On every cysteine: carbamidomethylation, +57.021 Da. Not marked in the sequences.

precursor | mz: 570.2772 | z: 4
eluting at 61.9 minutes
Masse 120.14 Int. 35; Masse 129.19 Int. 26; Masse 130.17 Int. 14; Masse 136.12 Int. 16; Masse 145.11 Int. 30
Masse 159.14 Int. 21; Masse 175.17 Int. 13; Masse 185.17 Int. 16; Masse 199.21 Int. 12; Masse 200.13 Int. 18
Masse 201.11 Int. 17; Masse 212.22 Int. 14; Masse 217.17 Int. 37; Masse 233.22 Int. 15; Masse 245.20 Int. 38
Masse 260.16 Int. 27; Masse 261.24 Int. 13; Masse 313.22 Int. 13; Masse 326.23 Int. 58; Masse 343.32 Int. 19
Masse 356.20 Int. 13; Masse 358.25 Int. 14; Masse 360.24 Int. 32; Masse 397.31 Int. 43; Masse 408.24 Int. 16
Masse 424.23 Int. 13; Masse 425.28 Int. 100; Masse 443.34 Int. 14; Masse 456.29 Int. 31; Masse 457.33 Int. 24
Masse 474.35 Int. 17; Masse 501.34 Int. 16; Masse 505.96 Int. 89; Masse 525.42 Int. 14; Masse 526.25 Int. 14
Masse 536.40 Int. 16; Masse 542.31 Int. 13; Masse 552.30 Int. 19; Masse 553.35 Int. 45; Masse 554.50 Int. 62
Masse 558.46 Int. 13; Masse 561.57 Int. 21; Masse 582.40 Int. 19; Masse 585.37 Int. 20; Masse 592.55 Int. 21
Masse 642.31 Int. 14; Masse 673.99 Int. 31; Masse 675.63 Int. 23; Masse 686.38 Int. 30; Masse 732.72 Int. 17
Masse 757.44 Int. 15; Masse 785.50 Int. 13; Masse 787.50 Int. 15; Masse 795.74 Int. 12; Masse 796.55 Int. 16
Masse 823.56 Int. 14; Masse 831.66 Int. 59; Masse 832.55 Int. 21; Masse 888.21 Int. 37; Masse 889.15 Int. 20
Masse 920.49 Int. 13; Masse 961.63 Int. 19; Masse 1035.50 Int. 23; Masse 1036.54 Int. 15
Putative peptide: SGDPFIAQLWKDYATEGHSR
Probability: 99%
Alternatives: none in contention
PTMs: none; Theoretical neutral mass: 2277.0814 Da; Mass error: -0.8 ppm; Backbone bonds with an ion: 15 of 19; Measured neutral mass: 2277.080 Da
Fragment matches: 831.66 (y14^2), 245.20 (y2-NH3), 888.21 (y15^2), 120.14 (immonium F), 456.29 (y4), 673.99 (y17^3), 145.11 (b2), 686.38 (y6), 260.16 (b3), 675.63 (y11^2), 1035.50 (y9), 159.14 (immonium W), 585.37 (y5), 582.40 (y10^2), 961.63 (y16^2), 200.13 (y3^2), 136.12 (immonium Y), 757.44 (y7), 1036.54 (y9+i), 175.17 (y1), 920.49 (y8), 558.46 (b10^2)

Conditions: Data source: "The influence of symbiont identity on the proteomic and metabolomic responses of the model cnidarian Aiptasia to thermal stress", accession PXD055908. Sample: Exaiptasia diaphana. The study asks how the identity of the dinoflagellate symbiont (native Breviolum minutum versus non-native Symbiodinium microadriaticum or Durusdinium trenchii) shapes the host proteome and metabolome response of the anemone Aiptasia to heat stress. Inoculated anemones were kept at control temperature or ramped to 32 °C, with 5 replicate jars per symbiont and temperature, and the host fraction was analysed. Conditions of this sample: material: host tissue fraction (symbionts removed). The sample was digested using trypsin. Setup: Orbitrap Fusion Lumos, HCD. Low-resolution MS/MS; allow 0.5 m/z on fragment masses.